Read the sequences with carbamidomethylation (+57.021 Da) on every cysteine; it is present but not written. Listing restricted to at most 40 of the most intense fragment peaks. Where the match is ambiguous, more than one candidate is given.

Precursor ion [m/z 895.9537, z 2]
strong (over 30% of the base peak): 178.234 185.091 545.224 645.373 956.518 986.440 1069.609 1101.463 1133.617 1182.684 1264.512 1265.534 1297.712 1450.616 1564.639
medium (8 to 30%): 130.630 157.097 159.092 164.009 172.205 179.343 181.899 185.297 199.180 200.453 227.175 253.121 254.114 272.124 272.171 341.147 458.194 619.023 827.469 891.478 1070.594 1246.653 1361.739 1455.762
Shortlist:
1. SPSSADILEVM(+15.99)PLYPR (0.99)
Modifications: oxidation on M11; Theoretical neutral mass: 1789.8920 Da; Matched intensity: 49%; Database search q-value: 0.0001
What each peak is: 157.10 -> a2, 185.09 -> b2, 254.11 -> b3-H2O, 272.12 -> b3, 272.17 -> y2, 341.15 -> b4-H2O, 545.22 -> b6, 645.37 -> y5, 891.48 -> y7, 956.52 -> y8-CH4SO, 1069.61 -> y9-CH4SO, 1133.62 -> y9, 1182.68 -> y10-CH4SO, 1297.71 -> y11-CH4SO, 1361.74 -> y11

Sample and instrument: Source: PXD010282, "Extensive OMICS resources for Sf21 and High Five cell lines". Species in the dataset: Spodoptera frugiperda and Trichoplusia ni. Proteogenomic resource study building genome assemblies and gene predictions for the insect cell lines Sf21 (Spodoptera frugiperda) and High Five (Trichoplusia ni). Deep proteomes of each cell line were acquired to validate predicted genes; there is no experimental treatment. Experimental condition: strain: High Five; material: cells; extract: tryptic peptides, high pH reversed-phase prefractionated; method: MaxQuant Andromeda peak list, HCD FTMS. Cleaved with trypsin. Where isotope peaks gave a fragment's charge, it was converted to its singly charged m/z.